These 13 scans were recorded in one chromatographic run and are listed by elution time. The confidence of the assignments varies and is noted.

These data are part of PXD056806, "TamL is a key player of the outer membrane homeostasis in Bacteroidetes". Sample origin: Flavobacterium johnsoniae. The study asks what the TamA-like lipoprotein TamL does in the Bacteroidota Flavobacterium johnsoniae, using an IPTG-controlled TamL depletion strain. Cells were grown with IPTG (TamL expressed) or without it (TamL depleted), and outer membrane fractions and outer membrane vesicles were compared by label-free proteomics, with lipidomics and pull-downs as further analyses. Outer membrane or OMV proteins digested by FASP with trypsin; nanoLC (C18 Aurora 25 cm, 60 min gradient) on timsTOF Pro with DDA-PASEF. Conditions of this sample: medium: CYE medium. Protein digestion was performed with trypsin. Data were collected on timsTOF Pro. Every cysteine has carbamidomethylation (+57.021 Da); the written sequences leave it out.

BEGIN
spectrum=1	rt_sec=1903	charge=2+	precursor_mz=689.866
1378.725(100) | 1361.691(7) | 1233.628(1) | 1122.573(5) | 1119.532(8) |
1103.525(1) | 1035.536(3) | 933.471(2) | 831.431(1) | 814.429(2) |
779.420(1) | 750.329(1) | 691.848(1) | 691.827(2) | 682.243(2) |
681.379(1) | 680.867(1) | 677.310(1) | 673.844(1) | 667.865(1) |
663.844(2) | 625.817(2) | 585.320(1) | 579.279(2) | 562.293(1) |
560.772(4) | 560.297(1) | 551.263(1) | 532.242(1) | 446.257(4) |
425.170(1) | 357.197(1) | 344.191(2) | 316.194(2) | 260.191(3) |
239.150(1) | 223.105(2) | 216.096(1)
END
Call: KQSPETVYADLK [90%]
Backbone bonds with an ion: 5 of 11
Protein's organism: Flavobacterium johnsoniae
Measured neutral mass: 1377.717 Da
Annotated peaks:
y4 446.26
y9 1035.54
y10 1122.57
y11²⁺ 625.82
b3 344.19
b8 933.47
b10 1119.53
b2-H2O 239.15
b10-H2O²⁺ 551.26
a3 316.19
prec-H2O²⁺ 680.87
prec 1378.73

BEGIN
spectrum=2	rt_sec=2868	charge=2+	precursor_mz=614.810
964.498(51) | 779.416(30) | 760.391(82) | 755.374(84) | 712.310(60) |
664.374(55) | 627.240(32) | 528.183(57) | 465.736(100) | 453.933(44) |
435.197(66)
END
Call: YTWNFVDRK [90%]
Backbone bonds with an ion: 3 of 8
Protein's organism: Flavobacterium johnsoniae
Measured neutral mass: 1227.605 Da
Annotated peaks:
y5 664.37
y7 964.50
b5 712.31

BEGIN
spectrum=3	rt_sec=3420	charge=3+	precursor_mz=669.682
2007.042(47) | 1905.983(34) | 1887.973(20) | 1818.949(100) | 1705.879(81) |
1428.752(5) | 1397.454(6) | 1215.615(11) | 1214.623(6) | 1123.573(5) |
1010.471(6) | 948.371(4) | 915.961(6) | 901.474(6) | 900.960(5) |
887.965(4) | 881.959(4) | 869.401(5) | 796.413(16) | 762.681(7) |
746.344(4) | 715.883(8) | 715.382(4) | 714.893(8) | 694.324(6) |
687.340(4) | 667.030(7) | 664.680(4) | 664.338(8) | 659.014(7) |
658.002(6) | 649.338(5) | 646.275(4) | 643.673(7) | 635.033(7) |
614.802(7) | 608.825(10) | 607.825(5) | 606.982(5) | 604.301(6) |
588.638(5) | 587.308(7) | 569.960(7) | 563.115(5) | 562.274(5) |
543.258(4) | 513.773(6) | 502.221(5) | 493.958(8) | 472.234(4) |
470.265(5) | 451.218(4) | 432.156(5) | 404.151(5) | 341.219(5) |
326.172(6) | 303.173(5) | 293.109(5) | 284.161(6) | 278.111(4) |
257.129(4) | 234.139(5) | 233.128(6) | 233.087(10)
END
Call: TSLNYTITSSKDYVSLSK [90%]
Backbone bonds with an ion: 8 of 17
Protein's organism: Flavobacterium johnsoniae
Measured neutral mass: 2006.024 Da
Annotated peaks:
y8²⁺ 470.27
y9²⁺ 513.77
y11 1214.62
y11²⁺ 607.83
y13 1428.75
y13²⁺ 714.89
y14²⁺ 796.41
y15 1705.88
y16 1818.95
y17 1905.98
y16-H2O²⁺ 900.96
y16-NH3²⁺ 901.47
y17-H2O 1887.97
b3-H2O 284.16
prec 2007.04

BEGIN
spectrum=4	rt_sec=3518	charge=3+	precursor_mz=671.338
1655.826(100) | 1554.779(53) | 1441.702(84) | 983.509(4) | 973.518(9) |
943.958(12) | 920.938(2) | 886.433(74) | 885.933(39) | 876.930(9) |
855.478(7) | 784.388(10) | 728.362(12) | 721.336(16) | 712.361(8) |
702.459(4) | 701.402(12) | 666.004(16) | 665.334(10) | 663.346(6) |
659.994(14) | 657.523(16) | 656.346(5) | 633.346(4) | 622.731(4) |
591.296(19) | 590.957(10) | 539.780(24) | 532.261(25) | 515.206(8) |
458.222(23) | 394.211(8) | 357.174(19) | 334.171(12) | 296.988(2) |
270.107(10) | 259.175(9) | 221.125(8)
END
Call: AGIDTITFDRGGYLYHGR [90%]
Backbone bonds with an ion: 6 of 17
Protein's organism: Flavobacterium johnsoniae
Measured neutral mass: 2010.992 Da
Annotated peaks:
y4 532.26
y9²⁺ 539.78
y12 1441.70
y13 1554.78
y14 1655.83
y15²⁺ 885.93
y15³⁺ 590.96
b4 357.17
b5 458.22
y15-H2O²⁺ 876.93
prec-H2O³⁺ 665.33
y15³⁺ 13C 591.30
y15²⁺ 13C 886.43

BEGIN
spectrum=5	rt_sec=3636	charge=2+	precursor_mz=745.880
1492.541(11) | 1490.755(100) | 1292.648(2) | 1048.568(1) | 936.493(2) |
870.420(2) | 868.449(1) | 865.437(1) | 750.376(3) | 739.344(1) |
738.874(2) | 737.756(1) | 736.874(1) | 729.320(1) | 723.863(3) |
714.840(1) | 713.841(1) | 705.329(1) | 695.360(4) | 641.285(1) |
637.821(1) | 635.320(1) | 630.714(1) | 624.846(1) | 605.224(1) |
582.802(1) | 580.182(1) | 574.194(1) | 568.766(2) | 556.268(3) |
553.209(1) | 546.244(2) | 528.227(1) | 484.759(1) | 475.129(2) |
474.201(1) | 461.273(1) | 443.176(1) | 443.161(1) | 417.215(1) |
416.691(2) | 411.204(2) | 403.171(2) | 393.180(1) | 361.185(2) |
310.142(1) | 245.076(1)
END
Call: TPEDLGKELFEGR [90%]
Backbone bonds with an ion: 7 of 12
Protein's organism: Flavobacterium johnsoniae
Measured neutral mass: 1489.745 Da
Annotated peaks:
y3 361.19
y6 750.38
y9 1048.57
y11 1292.65
y12²⁺ 695.36
b4 443.18
b5 556.27
b8 870.42
y11-H2O²⁺ 637.82
b3-H2O 310.14
prec-H2O²⁺ 736.87
prec 1490.76

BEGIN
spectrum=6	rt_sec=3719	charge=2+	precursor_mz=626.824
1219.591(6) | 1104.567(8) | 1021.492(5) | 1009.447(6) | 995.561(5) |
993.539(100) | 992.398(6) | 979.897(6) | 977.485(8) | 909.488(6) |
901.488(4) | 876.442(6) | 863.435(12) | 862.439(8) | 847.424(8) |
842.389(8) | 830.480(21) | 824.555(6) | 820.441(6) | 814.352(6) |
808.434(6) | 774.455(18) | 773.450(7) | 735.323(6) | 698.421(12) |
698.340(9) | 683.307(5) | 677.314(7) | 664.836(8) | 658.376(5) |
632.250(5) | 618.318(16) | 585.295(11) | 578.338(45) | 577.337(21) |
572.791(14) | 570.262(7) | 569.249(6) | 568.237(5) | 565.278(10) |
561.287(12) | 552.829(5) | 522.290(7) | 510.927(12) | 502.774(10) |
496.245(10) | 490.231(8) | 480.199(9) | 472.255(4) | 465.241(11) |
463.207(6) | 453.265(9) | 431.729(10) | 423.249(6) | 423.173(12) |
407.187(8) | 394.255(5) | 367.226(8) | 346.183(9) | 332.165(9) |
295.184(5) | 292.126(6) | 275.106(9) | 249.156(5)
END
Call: MQYGPVPSFVK [90%]
Backbone bonds with an ion: 4 of 10
Protein's organism: Flavobacterium johnsoniae
Measured neutral mass: 1251.633 Da
Annotated peaks:
y5 577.34
y7 773.45
y8 830.48
y9 993.54
b3 423.17
b4 480.20
y10-NH3 1104.57
b8-H2O 842.39
prec-NH3²⁺ 618.32

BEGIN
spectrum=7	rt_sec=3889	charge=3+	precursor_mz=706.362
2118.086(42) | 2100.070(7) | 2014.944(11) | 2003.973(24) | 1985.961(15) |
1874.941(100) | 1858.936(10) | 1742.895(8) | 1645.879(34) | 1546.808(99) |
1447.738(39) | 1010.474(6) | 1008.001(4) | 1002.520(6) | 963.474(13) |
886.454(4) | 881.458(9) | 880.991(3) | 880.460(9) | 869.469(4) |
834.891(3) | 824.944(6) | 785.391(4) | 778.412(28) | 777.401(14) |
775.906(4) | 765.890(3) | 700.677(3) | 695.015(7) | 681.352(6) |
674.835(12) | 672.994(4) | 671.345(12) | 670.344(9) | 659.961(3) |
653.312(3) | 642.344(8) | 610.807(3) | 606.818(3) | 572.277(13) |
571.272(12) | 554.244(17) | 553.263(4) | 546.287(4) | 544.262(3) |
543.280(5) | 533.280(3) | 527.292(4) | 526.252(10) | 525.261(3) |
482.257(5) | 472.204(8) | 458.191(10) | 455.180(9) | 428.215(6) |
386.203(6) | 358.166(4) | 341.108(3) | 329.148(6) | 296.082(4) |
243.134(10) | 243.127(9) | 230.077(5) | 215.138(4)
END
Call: LEDNVVVQEKGEPFNLMR [99%]
Backbone bonds with an ion: 12 of 17
Measured neutral mass: 2116.064 Da
Annotated peaks:
y4 533.28
y6 777.40
y8 963.47
y9²⁺ 546.29
y10²⁺ 610.81
y11²⁺ 674.84
y12 1447.74
y13 1546.81
y14 1645.88
y15²⁺ 880.46
y16 1874.94
y17 2003.97
b2 243.13
b3 358.17
b4 472.20
b5 571.27
b6 670.34
y15-NH3 1742.90
y17-H2O 1985.96
b4-NH3 455.18
b5-H2O 553.26
b5-NH3 554.24
b6-NH3 653.31
a2 215.14
a5 543.28
a6 642.34
prec-NH3³⁺ 700.68
int. DN 230.08
int. DNV 329.15
int. QEK 386.20
int. DNVV 428.22
int. EDNV 458.19

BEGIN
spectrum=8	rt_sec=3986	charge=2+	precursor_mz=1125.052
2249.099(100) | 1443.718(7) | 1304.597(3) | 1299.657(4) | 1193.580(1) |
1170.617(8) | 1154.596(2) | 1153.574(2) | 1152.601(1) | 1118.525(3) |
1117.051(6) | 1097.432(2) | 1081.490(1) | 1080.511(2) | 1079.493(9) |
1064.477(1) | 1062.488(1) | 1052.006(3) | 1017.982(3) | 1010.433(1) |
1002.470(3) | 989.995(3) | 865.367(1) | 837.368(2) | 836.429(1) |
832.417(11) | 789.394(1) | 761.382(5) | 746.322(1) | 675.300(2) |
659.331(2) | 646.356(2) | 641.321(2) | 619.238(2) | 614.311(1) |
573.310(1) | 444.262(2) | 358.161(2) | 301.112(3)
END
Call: TLLDESFGSEPQIADNNTAVK [90%]
Backbone bonds with an ion: 9 of 20
Protein's organism: Flavobacterium johnsoniae
Measured neutral mass: 2248.089 Da
Annotated peaks:
y6 646.36
y7 761.38
y8 832.42
y11 1170.62
y12 1299.66
y14 1443.72
y19²⁺ 1017.98
b6 659.33
b10 1079.49
b12 1304.60
y11-H2O 1152.60
y11-NH3 1153.57
b6-H2O 641.32
prec 2249.10
int. LDE 358.16

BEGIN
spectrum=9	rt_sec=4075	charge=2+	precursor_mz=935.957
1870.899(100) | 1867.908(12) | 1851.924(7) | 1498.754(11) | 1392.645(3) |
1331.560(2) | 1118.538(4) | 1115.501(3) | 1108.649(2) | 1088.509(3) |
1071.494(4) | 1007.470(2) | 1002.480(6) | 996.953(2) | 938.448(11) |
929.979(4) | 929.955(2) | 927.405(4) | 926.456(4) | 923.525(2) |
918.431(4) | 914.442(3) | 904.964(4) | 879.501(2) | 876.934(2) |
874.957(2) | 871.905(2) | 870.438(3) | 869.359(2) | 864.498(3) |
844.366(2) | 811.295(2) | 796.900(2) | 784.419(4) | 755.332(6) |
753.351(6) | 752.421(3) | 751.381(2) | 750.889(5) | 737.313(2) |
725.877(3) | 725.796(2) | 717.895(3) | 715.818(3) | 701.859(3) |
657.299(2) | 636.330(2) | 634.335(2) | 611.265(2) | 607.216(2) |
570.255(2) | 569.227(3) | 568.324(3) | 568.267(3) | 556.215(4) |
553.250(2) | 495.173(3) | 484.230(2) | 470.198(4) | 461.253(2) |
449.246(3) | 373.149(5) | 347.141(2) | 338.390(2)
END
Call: GGSGNPSPVTAYGVYLGM[Oxidation]K [60%]
Measured neutral mass: 1869.899 Da
Annotated peaks:
y10 1118.54
y14 1498.75
b5 373.15
b6 470.20
b9 753.35
b12 1088.51
b12-NH3 1071.49
prec 1870.90

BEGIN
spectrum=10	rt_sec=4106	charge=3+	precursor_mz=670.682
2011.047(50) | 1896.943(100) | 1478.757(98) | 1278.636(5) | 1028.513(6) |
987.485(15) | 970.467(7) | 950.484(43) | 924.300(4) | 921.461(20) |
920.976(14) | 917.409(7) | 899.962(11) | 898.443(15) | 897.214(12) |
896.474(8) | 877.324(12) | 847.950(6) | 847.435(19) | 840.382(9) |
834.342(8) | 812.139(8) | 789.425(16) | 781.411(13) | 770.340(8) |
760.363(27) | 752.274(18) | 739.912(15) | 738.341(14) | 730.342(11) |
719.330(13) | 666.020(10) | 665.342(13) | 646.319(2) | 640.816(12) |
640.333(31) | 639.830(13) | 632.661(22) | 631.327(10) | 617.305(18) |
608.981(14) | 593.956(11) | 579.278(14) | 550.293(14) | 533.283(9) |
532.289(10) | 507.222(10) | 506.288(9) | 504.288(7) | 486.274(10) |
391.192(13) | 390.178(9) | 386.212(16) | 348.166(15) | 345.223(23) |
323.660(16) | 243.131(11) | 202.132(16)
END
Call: IGFDVSLYKNINDGEAVR [90%]
Backbone bonds with an ion: 8 of 17
Protein's organism: Flavobacterium johnsoniae
Measured neutral mass: 2009.024 Da
Annotated peaks:
y3 345.22
y6 646.32
y6²⁺ 323.66
y7 760.36
y9 987.49
y11 1278.64
y11²⁺ 639.83
y13 1478.76
y14²⁺ 789.43
y17 1896.94
y9-NH3 970.47

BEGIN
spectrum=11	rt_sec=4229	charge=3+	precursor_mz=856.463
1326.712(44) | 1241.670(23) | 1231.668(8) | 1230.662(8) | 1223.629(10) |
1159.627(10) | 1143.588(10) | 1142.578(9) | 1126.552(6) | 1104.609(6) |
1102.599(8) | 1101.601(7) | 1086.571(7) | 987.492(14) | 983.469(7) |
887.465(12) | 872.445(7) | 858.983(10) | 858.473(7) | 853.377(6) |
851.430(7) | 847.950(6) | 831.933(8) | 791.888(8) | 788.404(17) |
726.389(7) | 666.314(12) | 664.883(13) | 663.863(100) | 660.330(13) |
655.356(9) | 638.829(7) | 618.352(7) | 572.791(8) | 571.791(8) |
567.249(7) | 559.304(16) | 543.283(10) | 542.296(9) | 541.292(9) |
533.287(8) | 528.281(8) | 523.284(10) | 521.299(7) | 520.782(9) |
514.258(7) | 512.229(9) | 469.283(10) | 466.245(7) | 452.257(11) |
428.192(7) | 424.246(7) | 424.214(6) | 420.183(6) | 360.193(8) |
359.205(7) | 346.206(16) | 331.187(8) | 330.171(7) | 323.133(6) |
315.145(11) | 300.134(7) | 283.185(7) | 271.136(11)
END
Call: TASVTVQGQNVGVPAGTIVQQWQAK [90%]
Backbone bonds with an ion: 8 of 24
Protein's organism: Flavobacterium johnsoniae
Measured neutral mass: 2566.367 Da
Annotated peaks:
y3 346.21
y6 788.40
y7 887.47
y9 1101.60
y12 1326.71
y12²⁺ 663.86
b6 559.30
b9 872.45
b12 1142.58
y9-H2O²⁺ 542.30
y12-NH3²⁺ 655.36
b6-H2O 541.29
b13-H2O 1223.63
int. QW 315.15
y9 13C 1102.60
b12 13C 1143.59

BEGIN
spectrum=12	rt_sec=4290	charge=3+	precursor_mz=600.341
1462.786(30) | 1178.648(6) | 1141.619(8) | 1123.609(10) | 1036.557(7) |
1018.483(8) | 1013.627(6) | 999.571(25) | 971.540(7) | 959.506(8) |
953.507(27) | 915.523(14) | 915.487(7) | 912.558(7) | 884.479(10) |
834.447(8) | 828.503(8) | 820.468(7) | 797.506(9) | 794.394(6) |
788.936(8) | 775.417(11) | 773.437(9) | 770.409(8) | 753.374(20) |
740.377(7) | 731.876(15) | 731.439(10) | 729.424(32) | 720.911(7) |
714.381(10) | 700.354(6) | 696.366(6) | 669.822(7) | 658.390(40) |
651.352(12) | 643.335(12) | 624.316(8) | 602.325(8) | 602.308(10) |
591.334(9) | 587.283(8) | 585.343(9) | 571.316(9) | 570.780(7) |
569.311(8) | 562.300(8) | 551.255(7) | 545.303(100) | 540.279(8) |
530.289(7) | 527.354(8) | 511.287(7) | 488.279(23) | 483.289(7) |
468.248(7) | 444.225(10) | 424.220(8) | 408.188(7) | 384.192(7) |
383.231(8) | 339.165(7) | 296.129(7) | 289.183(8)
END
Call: IASGSLGQGLSVALGAAQAK [90%]
Backbone bonds with an ion: 7 of 19
Protein's organism: Flavobacterium johnsoniae
Measured neutral mass: 1798.001 Da
Annotated peaks:
y5 488.28
y6 545.30
y7 658.39
y8 729.42
y9 828.50
y10 915.52
b8 714.38
b10 884.48
b13 1141.62
y19-H2O²⁺ 834.45
b6-H2O 511.29
b8-H2O 696.37
b9-H2O 753.37
b11-H2O 953.51
b13-H2O 1123.61

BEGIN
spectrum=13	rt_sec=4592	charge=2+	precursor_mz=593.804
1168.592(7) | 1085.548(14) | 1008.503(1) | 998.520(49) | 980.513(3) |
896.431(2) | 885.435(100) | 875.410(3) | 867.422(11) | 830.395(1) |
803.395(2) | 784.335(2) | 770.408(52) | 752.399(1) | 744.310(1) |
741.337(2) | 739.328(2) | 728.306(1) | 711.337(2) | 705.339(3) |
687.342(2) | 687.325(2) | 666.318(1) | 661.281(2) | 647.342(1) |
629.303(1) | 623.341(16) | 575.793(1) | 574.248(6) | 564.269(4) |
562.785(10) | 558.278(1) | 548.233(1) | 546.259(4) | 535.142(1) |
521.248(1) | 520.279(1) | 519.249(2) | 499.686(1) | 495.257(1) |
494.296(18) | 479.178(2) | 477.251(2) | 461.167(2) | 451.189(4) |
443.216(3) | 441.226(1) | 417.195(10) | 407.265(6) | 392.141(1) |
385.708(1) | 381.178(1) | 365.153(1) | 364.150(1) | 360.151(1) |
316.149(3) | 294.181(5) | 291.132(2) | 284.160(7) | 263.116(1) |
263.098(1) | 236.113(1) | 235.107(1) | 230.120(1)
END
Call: TSIDFESLFK [99%]
Backbone bonds with an ion: 8 of 9
Measured neutral mass: 1185.593 Da
Annotated peaks:
y2 294.18
y3 407.27
y4 494.30
y5 623.34
y6 770.41
y6²⁺ 385.71
y7 885.44
y7²⁺ 443.22
y8 998.52
y9 1085.55
b4 417.20
b5 564.27
y6-H2O 752.40
y7-H2O 867.42
y8-H2O 980.51
b3-H2O 284.16
b5-H2O 546.26
b8-H2O 875.41
int. SID 316.15
int. FES 364.15
int. DFES 479.18